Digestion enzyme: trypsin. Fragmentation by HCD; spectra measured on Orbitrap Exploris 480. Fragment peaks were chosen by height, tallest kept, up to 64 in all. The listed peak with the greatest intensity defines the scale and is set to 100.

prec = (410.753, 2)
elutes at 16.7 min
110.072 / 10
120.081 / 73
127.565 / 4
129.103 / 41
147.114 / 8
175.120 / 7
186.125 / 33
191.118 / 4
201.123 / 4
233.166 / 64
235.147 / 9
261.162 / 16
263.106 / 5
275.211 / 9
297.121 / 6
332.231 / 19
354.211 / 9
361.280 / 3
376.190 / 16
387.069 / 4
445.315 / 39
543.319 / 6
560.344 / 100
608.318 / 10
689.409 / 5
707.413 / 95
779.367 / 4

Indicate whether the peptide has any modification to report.
No, none to report.

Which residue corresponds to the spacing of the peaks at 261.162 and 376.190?
The residue matching the gap of 115.028 is aspartate (D), residue mass 115.027.

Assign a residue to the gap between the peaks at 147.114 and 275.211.
Gap: 128.097 | Match: lysine (K) | Residue mass: 128.095

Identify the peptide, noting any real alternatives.
1. LFDLGKK [99%]

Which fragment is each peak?
| m/z | ion |
|---|---|
| 147.11 | y1 |
| 275.21 | y2 |
| 332.23 | y3 |
| 445.32 | y4 |
| 560.34 | y5 |
| 707.41 | y6 |
| 354.21 | y6++ |
| 261.16 | b2 |
| 376.19 | b3 |
| 129.10 | y1-H2O |
| 543.32 | y5-NH3 |
| 689.41 | y6-H2O |
| 233.17 | a2 |
| 186.13 | int. GK |
| 263.11 | int. FD |
| 120.08 | immonium F |

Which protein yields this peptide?
Uncharacterized protein (C3Y92_09290, A0A4P6HKF3, Solidesulfovibrio carbinolicus), residues 68 to 74.